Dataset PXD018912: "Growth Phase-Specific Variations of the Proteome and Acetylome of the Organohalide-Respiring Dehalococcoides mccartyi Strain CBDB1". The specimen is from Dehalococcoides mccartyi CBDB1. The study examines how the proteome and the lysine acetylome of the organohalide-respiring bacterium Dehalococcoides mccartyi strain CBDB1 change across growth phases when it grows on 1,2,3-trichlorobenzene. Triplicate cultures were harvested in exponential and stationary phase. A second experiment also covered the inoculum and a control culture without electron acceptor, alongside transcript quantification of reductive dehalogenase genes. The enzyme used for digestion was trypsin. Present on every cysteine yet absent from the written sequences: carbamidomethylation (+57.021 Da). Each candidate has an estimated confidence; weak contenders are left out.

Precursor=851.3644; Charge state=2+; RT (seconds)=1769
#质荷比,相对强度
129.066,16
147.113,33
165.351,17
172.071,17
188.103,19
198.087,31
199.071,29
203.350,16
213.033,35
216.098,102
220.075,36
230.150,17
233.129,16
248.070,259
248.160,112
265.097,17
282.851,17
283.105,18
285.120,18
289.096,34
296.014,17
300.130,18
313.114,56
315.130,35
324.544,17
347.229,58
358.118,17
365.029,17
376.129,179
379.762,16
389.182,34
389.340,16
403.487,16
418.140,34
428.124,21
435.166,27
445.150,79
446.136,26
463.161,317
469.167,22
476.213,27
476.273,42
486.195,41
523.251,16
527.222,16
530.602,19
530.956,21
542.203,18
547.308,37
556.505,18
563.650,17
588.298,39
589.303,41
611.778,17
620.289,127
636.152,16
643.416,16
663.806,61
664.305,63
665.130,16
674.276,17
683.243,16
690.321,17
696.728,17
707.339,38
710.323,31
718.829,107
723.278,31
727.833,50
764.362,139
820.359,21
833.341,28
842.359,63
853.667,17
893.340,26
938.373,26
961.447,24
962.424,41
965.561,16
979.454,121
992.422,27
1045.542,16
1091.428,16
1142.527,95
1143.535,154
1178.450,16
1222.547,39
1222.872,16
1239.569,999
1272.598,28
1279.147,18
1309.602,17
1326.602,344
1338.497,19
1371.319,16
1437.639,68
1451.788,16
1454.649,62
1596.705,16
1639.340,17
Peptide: SCQSPYQSGCAEVTK 99%
Mods: only the fixed ones
Monoisotopic mass: 1700.7134 Da
Explained intensity: 75%
Bond coverage: 12 of 14
Order not shown by the fragments: S1-C2, Q7-S8
Fragment matches:
ion	m/z
y1	147.11
internal QS-CO	188.10
internal QS-H2O	198.09
internal QS	216.10
a2	220.08
y2-H2O	230.15
b2	248.07
y2	248.16
internal CQ	289.10
y3	347.23
b3-H2O	358.12
b3	376.13
internal PYQ	389.18
internal GCAE	418.14
a4	435.17
b4-H2O	445.15
b4-NH3	446.14
b4	463.16
internal QSPY	476.21
y4	476.27
b5-H2O	542.20
y5	547.31
y11-NH3++	611.78
y11++	620.29
y12++	663.81
y12++ iso1	664.31
y6-NH3	690.32
y6	707.34
y13-H2O++	718.83
b6	723.28
y13++	727.83
y7	764.36
parent-H2O++	842.36
b8	938.37
y9-H2O	961.45
y9-NH3	962.42
y9	979.45
y10	1142.53
y11-NH3	1222.55
y11	1239.57
y12	1326.60
y13-NH3	1437.64
y13	1454.65